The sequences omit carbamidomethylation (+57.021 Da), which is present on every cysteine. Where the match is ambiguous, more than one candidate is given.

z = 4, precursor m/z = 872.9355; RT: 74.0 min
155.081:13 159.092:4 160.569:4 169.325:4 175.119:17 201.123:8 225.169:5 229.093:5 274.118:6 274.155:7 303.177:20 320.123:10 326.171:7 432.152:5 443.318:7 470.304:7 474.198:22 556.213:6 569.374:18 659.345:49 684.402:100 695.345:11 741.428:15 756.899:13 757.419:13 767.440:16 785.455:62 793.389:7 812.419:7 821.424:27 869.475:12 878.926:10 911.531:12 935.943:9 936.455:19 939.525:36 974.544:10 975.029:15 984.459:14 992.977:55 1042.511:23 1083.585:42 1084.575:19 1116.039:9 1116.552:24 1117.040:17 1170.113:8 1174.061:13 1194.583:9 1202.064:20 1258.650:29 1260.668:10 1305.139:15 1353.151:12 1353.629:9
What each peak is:
internal PG	155.081
imm. W	159.092
y1	175.119
internal TV	201.123
internal NN	229.093
internal SW	274.118
y2	303.177
internal FGD	320.123
b4	470.304
internal PGFGD	474.198
b5	569.374
y5	659.345
b6	684.402
y17+++	695.345
y12++	756.899
b7-H2O	767.440
b7	785.455
y13-H2O++	812.419
y13++	821.424
y14++	878.926
a9	911.531
y15++	935.943
b9	939.525
y16-NH3++	984.459
y16++	992.977
y17++	1042.511
y9	1083.585
y18++	1116.039
b21-H2O++	1194.583
y20++	1202.064
b12	1258.650
ID: RLTVVDTPGFGDFVNNDESWRPIVDNIEQR
How sure: high, 99%
Mods: none | Precursor mass error: +0.2 ppm | Explained intensity: 72% | Termini: one end was not made by the enzyme

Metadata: Sample from Madurella mycetomatis. Experimental condition: strain: MM55; material: mycelia; treatment: iron limitation; time: 7 days; medium: iron-deplete yeast nitrogen base with glucose and glutamine, pH 6.5; extract: SDS lysate, FASP tryptic digest. Enzyme: trypsin. Setup: Q Exactive, HCD.